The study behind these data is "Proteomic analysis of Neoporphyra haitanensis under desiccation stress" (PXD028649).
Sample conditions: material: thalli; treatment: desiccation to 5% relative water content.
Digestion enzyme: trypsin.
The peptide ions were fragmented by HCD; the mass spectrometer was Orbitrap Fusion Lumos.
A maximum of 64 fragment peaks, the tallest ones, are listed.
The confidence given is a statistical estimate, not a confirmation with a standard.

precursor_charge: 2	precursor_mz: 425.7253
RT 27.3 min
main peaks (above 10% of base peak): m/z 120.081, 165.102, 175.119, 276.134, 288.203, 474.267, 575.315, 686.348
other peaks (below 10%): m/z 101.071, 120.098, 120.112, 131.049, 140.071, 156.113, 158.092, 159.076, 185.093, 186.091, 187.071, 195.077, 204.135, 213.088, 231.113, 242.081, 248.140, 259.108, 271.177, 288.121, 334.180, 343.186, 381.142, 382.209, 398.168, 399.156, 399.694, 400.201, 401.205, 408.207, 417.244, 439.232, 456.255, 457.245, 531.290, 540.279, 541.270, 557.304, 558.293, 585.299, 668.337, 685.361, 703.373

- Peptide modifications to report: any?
  No modification to report.

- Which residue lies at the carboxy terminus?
  R, arginine.

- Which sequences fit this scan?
    FQTGELR, firm, 99%

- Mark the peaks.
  [(120.081, "Imm-F"), (575.315, "y5"), (288.203, "y2"), (686.348, "y6-NH3"), (474.267, "y4"), (175.119, "y1"), (276.134, "b2"), (703.373, "y6"), (259.108, "b2-NH3"), (343.186, "y6-H2O²⁺"), (288.121, "internal-TGE"), (271.177, "y2-NH3"), (558.293, "y5-NH3"), (685.361, "y6-H2O"), (158.092, "y1-NH3"), (187.071, "internal-GE"), (557.304, "y5-H2O"), (417.244, "y3"), (159.076, "internal-TG"), (457.245, "y4-NH3"), (401.205, "internal-TGEL"), (101.071, "Imm-Q"), (456.255, "y4-H2O"), (248.140, "a2")]